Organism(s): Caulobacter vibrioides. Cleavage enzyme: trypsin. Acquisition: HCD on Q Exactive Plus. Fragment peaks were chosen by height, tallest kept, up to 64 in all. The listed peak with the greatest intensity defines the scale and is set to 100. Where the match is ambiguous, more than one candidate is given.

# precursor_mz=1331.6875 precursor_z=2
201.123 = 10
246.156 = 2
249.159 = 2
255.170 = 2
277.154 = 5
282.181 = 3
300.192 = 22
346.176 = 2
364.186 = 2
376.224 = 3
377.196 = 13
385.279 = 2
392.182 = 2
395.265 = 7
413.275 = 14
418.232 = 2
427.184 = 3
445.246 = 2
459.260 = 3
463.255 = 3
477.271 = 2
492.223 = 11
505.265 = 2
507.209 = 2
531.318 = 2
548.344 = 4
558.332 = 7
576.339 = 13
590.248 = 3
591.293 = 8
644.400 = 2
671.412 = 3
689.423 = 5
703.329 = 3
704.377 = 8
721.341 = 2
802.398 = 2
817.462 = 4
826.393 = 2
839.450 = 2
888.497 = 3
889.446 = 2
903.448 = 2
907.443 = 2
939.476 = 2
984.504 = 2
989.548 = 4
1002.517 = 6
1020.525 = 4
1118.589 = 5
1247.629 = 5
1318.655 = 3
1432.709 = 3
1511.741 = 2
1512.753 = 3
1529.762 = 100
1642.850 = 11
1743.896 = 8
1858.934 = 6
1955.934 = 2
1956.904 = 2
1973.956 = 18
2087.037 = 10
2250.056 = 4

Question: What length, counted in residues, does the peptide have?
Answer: It has 24 residues.

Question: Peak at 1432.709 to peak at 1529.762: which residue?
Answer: gap=97.053; residue=proline (P); residue mass=97.053

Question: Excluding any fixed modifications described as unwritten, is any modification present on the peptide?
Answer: No, none to report.

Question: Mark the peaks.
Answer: 246.16 [y2 +AR], 377.20 [y3 +M], 492.22 [y4 +D], 591.29 [y5 +V], 704.38 [y6 +L], 817.46 [y7 +L], 888.50 [y8 +A], 989.55 [y9 +T], 1118.59 [y10 +E], 1247.63 [y11 +E], 1318.66 [y12 +A], 1432.71 [y13 +N], 1529.76 [y14 +P], 1642.85 [y15 +L], 1743.90 [y16 +T], 1858.93 [y17 +D], 1973.96 [y18 +D], 2087.04 [y19 +I], 201.12 [b2 +SL], 300.19 [b3 +V], 413.28 [b4 +L], 576.34 [b5 +Y], 689.42 [b6 +I], 1020.53 [b9 +DDT], 1511.74 [y14-H2O], 1955.93 [y18-H2O], 282.18 [b3-H2O], 395.27 [b4-H2O], 558.33 [b5-H2O], 671.41 [b6-H2O], 1002.52 [b9-H2O], 385.28 [a4], 548.34 [a5], 249.16 [internal LY-CO], 277.15 [internal LY], 376.22 [internal VLY], 392.18 [internal YID], 505.27 [internal LYID], 507.21 [internal YIDD], 1512.75 [y14-H2O isotope]

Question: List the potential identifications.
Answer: SLVLYIDDTLPNAEETALLVDMAR, confident, 99%

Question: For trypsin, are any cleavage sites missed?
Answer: Count: 0.